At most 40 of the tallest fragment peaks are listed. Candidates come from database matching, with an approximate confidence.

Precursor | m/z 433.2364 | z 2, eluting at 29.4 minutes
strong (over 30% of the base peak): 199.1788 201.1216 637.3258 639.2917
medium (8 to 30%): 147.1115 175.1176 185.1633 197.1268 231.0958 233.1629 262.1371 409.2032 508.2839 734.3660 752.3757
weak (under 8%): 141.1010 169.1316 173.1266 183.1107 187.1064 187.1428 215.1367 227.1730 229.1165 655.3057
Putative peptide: LLTEFN(deam)K
Match probability: 0.99
Calculated mass: 864.4593 Da
Share of listed intensity explained: 47%
Bond coverage: 5 of 6
Residues the ladder does not order: T3-E4
Labelled peaks: 147.1115: y1, 262.1371: y2, 409.2032: y3, 639.2917: y5, 752.3757: y6, 227.1730: b2, 734.3660: y6-18, 199.1788: a2, 187.1428: int(LT-28), 197.1268: int(LT-18), 215.1367: int(LT), 231.0958: int(TE)

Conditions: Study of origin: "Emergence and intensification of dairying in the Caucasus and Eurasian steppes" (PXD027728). Species sampled: Homo sapiens. Protein cleavage by trypsin. Measurements were performed with Q Exactive as the instrument.